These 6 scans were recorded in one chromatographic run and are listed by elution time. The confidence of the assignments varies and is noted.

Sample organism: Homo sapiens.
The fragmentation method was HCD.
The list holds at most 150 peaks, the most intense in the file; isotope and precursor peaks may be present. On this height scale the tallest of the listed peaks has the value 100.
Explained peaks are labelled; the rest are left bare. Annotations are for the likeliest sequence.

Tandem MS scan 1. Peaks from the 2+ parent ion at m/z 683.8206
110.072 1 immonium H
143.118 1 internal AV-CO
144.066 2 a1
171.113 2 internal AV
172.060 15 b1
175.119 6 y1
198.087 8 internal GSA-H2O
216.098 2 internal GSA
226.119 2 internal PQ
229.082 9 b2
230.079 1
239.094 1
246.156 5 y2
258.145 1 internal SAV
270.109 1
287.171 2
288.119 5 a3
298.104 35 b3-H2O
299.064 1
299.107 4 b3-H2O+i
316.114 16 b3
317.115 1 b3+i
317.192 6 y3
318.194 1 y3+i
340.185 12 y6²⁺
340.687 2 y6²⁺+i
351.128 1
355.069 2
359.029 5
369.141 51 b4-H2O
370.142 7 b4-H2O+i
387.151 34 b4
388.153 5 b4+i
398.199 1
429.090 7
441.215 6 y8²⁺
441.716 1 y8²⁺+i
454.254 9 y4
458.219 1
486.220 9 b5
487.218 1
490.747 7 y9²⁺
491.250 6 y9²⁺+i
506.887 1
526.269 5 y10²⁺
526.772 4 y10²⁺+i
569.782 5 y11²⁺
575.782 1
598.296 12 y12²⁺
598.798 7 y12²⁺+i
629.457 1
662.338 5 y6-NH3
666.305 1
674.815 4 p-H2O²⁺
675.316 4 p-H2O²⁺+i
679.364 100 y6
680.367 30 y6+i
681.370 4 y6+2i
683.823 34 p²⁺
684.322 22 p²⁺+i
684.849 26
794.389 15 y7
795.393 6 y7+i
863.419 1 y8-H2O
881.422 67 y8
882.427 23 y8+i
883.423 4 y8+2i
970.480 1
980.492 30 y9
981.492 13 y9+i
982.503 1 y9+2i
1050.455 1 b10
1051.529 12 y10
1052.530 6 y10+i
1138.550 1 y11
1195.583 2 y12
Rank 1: [Acetyl]-EGSAVSDPQHAAR, probability 99%
Mods: acetylation on the N-terminus | Theoretical neutral mass: 1365.6273 Da

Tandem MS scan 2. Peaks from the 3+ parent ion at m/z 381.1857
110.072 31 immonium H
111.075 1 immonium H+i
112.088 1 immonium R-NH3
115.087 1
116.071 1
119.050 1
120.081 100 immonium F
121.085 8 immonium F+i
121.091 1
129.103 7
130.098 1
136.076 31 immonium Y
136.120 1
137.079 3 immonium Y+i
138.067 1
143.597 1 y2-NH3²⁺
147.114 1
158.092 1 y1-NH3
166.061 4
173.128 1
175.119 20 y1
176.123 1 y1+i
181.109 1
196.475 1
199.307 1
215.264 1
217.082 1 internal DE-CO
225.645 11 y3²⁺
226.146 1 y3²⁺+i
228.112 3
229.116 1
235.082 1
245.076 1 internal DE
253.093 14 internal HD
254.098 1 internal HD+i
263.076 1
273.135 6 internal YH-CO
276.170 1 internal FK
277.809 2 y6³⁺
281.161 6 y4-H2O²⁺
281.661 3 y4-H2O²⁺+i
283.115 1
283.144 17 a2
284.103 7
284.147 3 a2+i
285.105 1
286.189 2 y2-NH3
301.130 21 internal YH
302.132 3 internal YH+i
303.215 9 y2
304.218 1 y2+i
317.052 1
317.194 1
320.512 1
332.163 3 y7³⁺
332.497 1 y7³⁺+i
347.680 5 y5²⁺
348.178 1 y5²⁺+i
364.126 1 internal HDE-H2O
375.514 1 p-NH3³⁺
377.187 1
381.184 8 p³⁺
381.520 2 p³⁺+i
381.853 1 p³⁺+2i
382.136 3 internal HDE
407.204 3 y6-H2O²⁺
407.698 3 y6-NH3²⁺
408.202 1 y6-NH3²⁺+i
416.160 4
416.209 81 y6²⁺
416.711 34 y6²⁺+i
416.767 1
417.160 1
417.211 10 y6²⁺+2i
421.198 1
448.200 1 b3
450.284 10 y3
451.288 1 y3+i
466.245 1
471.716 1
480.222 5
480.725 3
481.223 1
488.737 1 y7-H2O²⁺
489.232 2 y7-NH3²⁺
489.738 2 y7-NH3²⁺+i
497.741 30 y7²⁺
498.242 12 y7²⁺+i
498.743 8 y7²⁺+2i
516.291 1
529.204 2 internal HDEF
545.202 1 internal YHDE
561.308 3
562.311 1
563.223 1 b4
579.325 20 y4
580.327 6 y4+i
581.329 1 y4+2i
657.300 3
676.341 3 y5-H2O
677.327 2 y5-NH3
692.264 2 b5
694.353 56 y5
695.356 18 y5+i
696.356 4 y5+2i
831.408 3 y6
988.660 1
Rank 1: FYHDEFKR, probability 99%
Mods: none | Theoretical neutral mass: 1140.5352 Da

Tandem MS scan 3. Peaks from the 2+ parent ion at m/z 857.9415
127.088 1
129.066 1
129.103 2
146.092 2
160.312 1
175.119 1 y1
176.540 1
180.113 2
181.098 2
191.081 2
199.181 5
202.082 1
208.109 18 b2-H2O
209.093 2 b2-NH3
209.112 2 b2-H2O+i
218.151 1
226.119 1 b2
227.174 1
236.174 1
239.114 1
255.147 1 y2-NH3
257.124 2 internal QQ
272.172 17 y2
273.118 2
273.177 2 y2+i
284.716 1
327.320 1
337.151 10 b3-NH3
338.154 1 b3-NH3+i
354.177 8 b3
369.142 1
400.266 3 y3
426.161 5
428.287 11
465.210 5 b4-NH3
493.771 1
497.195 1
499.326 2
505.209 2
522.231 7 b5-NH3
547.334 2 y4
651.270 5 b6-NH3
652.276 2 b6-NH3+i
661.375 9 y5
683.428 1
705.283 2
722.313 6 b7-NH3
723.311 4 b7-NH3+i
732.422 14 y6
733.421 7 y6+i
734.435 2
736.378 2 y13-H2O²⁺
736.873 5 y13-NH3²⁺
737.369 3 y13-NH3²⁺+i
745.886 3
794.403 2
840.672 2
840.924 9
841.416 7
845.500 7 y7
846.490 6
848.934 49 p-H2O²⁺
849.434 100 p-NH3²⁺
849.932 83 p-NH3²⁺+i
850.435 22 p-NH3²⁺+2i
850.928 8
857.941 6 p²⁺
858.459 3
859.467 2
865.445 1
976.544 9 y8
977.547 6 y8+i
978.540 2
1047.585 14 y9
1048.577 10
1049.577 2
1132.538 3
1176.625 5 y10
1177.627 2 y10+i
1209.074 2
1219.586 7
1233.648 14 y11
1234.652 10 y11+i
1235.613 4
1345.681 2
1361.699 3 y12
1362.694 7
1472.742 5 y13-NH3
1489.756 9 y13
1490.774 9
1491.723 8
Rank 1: QPQQGEAMLANFKPR, probability 99%
Mods: none | Theoretical neutral mass: 1713.8621 Da

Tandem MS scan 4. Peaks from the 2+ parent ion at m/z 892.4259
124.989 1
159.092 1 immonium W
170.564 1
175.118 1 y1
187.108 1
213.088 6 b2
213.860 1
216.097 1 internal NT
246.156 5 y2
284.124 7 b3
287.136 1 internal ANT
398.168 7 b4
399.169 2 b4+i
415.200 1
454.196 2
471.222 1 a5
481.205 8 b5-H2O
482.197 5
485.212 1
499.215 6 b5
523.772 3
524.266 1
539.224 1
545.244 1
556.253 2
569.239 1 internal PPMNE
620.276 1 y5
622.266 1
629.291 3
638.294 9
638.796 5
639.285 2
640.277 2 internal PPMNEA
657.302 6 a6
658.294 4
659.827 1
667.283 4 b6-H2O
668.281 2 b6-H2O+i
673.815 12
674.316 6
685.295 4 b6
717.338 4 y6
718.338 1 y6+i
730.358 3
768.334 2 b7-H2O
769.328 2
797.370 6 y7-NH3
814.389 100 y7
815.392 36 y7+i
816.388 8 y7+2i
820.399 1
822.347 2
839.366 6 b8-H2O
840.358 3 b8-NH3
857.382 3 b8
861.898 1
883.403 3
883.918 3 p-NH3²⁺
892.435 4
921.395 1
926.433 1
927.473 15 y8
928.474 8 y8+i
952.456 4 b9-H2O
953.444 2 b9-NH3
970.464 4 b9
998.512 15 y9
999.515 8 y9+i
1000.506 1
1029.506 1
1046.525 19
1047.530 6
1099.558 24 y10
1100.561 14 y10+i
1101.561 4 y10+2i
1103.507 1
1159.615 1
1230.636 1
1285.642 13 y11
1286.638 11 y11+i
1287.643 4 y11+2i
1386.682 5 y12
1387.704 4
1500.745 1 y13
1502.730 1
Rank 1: PDANTWTALPPMNEAR, probability 99%
Mods: none | Theoretical neutral mass: 1782.8359 Da

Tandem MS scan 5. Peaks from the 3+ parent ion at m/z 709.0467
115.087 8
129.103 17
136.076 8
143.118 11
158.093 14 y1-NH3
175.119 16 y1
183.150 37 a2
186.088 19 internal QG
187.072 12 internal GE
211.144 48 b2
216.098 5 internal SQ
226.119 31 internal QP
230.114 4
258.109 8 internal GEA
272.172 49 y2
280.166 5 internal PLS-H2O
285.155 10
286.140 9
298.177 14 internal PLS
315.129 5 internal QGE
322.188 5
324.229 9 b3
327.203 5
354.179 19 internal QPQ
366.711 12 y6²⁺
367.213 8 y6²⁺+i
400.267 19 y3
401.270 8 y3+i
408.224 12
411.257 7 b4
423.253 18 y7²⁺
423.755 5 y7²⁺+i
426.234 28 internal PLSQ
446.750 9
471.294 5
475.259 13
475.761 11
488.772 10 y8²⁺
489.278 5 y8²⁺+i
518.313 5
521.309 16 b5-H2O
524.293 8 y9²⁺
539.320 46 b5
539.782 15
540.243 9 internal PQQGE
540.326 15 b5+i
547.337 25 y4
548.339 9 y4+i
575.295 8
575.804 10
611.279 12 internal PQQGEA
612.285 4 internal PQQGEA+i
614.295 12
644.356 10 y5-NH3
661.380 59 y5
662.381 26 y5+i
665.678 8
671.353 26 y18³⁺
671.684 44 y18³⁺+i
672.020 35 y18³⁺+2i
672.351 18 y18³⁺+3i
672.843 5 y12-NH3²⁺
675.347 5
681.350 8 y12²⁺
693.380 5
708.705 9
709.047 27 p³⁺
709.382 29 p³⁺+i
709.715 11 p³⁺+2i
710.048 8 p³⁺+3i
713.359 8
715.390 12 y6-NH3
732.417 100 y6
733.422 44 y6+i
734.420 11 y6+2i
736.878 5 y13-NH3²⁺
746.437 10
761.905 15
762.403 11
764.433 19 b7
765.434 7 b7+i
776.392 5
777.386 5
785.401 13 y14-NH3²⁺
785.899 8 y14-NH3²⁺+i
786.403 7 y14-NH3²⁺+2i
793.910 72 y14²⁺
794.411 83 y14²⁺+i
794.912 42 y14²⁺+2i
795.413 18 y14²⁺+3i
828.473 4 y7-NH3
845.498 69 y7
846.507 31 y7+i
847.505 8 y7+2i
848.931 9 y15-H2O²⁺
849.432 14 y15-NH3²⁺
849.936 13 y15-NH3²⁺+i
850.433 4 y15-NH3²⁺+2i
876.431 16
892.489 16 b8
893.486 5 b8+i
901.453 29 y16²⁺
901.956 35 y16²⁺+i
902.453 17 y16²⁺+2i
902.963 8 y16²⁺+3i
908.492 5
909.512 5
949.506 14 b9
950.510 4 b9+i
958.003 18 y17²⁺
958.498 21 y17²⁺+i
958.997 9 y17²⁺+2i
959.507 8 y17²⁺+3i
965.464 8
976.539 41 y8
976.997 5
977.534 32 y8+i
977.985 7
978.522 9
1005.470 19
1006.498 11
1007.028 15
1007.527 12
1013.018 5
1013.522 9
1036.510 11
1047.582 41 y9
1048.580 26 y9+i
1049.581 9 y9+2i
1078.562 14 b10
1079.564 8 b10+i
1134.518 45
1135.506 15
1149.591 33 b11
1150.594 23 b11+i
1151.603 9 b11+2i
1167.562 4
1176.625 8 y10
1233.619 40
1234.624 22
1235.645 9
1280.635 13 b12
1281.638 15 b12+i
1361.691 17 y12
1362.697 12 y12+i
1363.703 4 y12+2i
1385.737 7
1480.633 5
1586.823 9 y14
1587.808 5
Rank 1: IPLSQPQQGEAMLANFKPR, probability 50%; PILSQPQQGEAMLANFKPR, probability 50%
The peaks leave doubt about the order of one residue pair.

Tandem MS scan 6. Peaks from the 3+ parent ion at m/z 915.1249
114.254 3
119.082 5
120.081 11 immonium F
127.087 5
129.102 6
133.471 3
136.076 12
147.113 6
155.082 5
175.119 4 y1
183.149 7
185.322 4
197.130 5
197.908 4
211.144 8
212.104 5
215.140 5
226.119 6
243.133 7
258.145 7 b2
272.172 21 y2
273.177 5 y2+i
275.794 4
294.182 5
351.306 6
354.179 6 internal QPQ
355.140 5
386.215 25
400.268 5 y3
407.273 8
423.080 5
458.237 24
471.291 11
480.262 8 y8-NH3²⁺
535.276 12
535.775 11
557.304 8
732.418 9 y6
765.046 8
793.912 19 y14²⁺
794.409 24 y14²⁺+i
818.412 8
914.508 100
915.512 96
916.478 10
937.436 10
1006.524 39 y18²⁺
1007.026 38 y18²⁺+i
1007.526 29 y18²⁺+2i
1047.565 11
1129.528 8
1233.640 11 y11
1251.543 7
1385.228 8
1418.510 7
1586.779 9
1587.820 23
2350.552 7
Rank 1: KEC[Carbamidomethyl]SNIPLSQPQQGEAMLANFKPR, probability 90%
Mods: carbamidomethylation on C3 | Theoretical neutral mass: 2742.3582 Da